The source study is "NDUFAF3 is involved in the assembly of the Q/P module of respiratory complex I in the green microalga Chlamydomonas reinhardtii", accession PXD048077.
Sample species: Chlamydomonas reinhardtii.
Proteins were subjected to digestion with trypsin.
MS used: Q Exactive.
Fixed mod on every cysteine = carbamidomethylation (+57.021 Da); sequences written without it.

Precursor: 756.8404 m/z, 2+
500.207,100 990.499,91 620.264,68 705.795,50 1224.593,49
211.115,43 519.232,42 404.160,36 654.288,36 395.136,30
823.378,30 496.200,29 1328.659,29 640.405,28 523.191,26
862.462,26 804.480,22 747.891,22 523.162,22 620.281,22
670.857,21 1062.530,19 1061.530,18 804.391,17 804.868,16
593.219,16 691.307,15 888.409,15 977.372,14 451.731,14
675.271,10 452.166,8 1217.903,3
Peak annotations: 519.232: y4, 620.264: y5, 691.307: y6, 804.391: y7, 990.499: y9, 1061.530: y10, 1224.593: y11, 452.166: b4, 523.191: b5, 404.160: y3-H2O, 395.136: int CAY, 1062.530: y10 iso1
Proposed sequence: GCAYASVLATPDCK (99%)
Precursor error: -5.7 ppm
Species: Chlamydomonas reinhardtii
Residues whose order the peaks leave open: G1-A3, S6-V7, P11-K14